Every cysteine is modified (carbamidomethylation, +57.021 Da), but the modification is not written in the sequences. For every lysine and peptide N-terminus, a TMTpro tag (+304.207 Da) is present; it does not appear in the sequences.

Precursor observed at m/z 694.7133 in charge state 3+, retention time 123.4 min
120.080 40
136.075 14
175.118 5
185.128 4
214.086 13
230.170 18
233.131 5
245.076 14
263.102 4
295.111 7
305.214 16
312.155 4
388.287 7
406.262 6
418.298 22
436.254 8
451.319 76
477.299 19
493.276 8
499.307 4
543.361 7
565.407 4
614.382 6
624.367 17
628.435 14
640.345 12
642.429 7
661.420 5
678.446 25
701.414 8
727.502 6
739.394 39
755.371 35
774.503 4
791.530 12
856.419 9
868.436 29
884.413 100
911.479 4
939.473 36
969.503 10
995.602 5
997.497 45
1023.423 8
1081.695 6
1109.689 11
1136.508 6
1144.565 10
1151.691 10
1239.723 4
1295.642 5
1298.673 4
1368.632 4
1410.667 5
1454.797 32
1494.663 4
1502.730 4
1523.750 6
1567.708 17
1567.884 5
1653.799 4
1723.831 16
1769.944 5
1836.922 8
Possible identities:
- MGFDEIFM[Oxidation]INLK | very high, 99%
Elemental formula: C83[13C]14H154N16[15N]4O25S2
Monoisotopic mass: 2081.1187 Da
Mass error: -0.3 ppm
Explained intensity: 49%
Backbone bonds with an ion: 10 of 11
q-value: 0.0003
Taxon: Mus musculus
Fragment annotation: {"120.080": "Imm-F", "245.076": "internal DE", "263.102": "internal FD", "295.111": "internal FM[Oxidation]", "305.214": "tag ion", "436.254": "b1+", "451.319": "y1+", "493.276": "b2+", "640.345": "b3+", "661.420": "y3-NH3+", "678.446": "y3+", "755.371": "b4+", "774.503": "y4-NH3+", "791.530": "y4+", "856.419": "a5+", "884.413": "b5+", "969.503": "a6+", "997.497": "b6+", "1144.565": "b7+"}

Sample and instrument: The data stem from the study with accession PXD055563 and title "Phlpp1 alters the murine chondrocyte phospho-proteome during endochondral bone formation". Biological source: Mus musculus. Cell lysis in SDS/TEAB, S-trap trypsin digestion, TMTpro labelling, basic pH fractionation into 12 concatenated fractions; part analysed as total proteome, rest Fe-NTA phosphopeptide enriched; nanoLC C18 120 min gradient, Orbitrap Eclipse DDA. The sample: material: chondrocytes; extract: total protein (unenriched); fraction: 06. Protease used: trypsin.